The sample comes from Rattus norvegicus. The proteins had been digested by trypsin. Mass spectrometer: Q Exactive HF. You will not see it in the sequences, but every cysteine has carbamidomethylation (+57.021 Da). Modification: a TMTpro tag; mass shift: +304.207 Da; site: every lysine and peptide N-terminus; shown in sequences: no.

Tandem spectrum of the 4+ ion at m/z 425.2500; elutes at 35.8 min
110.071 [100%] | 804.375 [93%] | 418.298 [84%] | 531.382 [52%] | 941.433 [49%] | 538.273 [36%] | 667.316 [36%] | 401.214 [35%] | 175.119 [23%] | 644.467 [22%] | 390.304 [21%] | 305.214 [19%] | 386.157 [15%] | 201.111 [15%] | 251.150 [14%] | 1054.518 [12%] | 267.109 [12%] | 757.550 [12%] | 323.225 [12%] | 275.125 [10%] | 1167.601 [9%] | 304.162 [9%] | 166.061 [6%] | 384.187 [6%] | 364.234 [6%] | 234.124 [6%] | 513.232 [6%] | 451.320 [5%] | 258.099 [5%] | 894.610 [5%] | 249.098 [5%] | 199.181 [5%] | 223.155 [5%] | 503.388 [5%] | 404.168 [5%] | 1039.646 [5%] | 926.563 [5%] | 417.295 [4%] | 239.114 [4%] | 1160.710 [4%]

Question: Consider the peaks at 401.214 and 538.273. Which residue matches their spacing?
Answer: A gap of 137.059 fits histidine (H), residue mass 137.059.

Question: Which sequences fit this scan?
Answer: LILLHHEHPER
Match probability: 99%

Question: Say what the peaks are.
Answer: y1 175.119, y2 304.162, y3 401.214, y3 2+ 201.111, y4 538.273, y5 667.316, y6 804.375, y7 941.433, y8 1054.518, y9 1167.601, b1 418.298, b2 531.382, b3 644.467, b4 757.550, b5 894.610, b7 1160.710, y3-NH3 384.187, a1 390.304, a2 503.388, int LH-CO 223.155, int HE-CO 239.114, int HE-H2O 249.098, int LH 251.150, int HE 267.109, int HH 275.125, int LLH 364.234, int HHE-H2O 386.157, int HHE 404.168, imm. H 110.071, whole tag 305.214

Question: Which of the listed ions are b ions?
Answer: b1, b2, b3, b4, b5 and b7.